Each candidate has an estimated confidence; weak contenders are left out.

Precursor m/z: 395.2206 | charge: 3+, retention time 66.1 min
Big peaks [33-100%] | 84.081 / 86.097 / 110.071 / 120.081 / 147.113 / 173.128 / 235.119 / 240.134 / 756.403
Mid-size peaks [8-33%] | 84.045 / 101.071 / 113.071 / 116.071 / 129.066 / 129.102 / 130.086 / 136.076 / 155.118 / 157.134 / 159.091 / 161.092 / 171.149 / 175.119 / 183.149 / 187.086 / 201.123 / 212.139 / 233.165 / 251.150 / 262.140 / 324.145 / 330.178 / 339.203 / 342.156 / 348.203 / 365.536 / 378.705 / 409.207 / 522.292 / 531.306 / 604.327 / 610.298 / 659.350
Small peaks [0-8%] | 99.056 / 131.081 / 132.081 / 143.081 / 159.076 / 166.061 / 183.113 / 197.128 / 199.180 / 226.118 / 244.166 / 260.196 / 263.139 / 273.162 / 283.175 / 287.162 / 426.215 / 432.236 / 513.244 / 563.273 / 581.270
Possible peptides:
1. AGTVVPHLFDK: 99%
Molecular formula: C55H86N14O15 | Calculated mass: 1182.6397 Da | Error: +0.2 ppm | Cleavages seen: 7 of 10 | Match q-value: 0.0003 | Precursor neutral mass: 1182.640 Da
Fragment annotation: Imm-K-NH3 = 84.081; Imm-L/I = 86.097; a2+ = 101.071; Imm-H = 110.071; Imm-F = 120.081; b2+ = 129.066; y1-H2O+ = 129.102; y1-NH3+ = 130.086; y1+ = 147.113; y2+ = 262.140; y5++ = 330.178; internal-PHL = 348.203; y6++ = 378.705; y3+ = 409.207; internal-HLFD = 513.244; y4+ = 522.292; internal-PHLFD = 610.298; y5+ = 659.350; y6+ = 756.403

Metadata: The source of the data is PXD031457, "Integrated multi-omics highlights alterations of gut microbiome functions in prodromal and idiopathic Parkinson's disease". Recorded for this sample: organism: human gut metagenome; material: feces. The digestion used trypsin. Source instrument: Q Exactive HF.